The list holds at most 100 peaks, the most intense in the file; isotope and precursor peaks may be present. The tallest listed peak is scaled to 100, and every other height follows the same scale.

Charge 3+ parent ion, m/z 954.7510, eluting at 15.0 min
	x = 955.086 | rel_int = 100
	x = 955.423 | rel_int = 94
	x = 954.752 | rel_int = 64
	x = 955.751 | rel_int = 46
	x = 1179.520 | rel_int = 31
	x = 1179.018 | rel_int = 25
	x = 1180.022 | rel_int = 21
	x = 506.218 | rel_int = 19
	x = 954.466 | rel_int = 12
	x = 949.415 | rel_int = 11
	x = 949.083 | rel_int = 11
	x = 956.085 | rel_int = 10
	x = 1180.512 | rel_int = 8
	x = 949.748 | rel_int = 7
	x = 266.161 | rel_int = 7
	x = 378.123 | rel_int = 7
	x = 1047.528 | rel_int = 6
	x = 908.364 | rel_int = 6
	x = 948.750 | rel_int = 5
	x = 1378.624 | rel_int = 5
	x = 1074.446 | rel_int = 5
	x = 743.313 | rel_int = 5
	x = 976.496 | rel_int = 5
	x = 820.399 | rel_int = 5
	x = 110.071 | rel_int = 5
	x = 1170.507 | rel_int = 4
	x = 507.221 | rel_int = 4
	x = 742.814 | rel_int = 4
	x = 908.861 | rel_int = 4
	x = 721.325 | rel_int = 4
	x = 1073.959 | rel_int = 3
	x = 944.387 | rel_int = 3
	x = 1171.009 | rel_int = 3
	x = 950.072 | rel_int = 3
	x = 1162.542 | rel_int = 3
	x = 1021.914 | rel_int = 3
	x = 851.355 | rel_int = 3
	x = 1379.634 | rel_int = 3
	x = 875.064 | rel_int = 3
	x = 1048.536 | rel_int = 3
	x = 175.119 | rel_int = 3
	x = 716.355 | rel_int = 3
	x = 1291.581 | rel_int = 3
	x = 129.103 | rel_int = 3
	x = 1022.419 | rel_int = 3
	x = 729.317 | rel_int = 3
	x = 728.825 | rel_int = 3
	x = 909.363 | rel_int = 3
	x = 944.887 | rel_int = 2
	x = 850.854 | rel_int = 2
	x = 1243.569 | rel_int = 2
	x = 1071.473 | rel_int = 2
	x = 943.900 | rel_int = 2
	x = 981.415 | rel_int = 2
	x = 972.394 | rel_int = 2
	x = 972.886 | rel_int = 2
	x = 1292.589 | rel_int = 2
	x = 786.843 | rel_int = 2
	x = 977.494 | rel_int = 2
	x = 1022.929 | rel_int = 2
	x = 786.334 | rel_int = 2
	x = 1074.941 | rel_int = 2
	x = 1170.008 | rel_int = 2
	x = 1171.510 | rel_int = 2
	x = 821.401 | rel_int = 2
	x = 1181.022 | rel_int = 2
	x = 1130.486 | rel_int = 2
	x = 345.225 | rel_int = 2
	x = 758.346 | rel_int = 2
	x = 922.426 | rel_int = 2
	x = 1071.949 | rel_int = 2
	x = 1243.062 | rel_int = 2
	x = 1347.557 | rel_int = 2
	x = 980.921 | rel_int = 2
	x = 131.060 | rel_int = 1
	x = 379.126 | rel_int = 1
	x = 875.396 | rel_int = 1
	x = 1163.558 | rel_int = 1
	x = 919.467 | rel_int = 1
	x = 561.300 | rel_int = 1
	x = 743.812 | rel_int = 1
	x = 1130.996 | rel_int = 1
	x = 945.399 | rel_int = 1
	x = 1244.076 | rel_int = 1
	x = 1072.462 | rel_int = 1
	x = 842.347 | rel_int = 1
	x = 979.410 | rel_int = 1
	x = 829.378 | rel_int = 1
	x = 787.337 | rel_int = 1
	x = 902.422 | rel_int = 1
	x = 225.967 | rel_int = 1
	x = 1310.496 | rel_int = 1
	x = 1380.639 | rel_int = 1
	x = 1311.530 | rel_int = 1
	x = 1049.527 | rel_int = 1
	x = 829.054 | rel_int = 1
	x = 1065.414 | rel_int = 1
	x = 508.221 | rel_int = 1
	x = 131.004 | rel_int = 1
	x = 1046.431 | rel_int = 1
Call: C(+39.99)PHKPLGENNC(+57.02)GHSEDAGVVC(+57.02)SEAVR (70%)
Observed mass: 2861.231 Da
Explained peaks:
110.071 → H immonium
175.119 → y1
266.161 → internal HK
345.225 → y3
378.123 → b3
379.126 → b3 13C
506.218 → b4
507.221 → b4 13C
508.221 → b4 13C2
561.300 → y5
716.355 → b6
721.325 → y6
742.814 → b13++
743.313 → b13++ 13C
743.812 → b13++ 13C2
758.346 → y14++
786.334 → b14++
820.399 → y7
821.401 → y7 13C
842.347 → b15-NH3++
850.854 → b15++
851.355 → b15++ 13C
902.422 → b8
908.364 → b16++
908.861 → b16++ 13C
909.363 → b16++ 13C2
919.467 → y8
948.750 → p-H2O+++
949.083 → p-NH3+++
949.415 → p-NH3+++ 13C
949.748 → p-NH3+++ 13C2
954.752 → p+++
955.086 → p+++ 13C
955.423 → p+++ 13C2
955.751 → p+++ 13C3
972.394 → b18++
976.496 → y9
977.494 → y9 13C
980.921 → y18++
981.415 → y18++ 13C
1021.914 → b19++
1022.419 → b19++ 13C
1022.929 → b19++ 13C2
1047.528 → y10
1048.536 → y10 13C
1071.473 → b20++
1073.959 → y20++
1162.542 → y11
1170.008 → y22-H2O++
1170.507 → y22-NH3++
1171.009 → y22-NH3++ 13C
1171.510 → y22-NH3++ 13C2
1179.018 → y22++
1179.520 → y22++ 13C
1180.022 → y22++ 13C2
1243.062 → y23++
1243.569 → y23++ 13C
1244.076 → y23++ 13C2
1291.581 → y12
1292.589 → y12 13C
1347.557 → b12
1378.624 → y13
1379.634 → y13 13C
1380.639 → y13 13C2

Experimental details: The material is from Scophthalmus maximus. The proteins were cleaved with trypsin. MS instrument: Q Exactive HF | fragmentation: HCD.